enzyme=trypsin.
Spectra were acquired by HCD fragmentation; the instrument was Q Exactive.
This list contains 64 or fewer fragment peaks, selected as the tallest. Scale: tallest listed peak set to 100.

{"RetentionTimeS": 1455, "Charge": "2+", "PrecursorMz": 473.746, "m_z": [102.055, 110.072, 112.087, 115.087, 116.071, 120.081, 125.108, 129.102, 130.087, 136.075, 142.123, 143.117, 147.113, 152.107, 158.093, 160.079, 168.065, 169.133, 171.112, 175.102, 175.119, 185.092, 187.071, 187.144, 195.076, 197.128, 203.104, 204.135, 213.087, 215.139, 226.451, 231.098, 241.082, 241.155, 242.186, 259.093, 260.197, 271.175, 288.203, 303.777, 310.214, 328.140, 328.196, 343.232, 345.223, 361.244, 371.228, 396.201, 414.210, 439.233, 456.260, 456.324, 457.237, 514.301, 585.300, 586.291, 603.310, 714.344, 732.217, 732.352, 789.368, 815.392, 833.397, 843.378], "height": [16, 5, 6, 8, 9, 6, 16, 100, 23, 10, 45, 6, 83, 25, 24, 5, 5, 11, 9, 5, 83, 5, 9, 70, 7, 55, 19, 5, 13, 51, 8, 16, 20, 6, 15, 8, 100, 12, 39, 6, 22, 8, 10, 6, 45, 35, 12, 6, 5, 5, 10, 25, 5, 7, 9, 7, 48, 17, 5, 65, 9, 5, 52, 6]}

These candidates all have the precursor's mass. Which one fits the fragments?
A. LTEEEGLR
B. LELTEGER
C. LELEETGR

A. How many b and y ions match? 7 for A, 2 for B and 2 for C.

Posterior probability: 0.99
Peak labels: y1 at 175.12 | y2 at 288.20 | y3 at 345.22 | y5 at 603.31 | y6 at 732.35 | y7 at 833.40 | b2 at 215.14 | y1-17 at 158.09 | y2-17 at 271.18 | y3-17 at 328.20 | y4-18 at 456.26 | y4-17 at 457.24 | y5-18 at 585.30 | y6-18 at 714.34 | y7-18 at 815.39 | b2-18 at 197.13 | a2 at 187.14 | int. GL-28 at 143.12 | int. GL at 171.11 | int. EG at 187.07 | int. TE-28 at 203.10 | int. TE-18 at 213.09 | int. TE at 231.10 | int. EE-18 at 241.08 | int. EE at 259.09 | imm. E at 102.06 | imm. R-17 at 112.09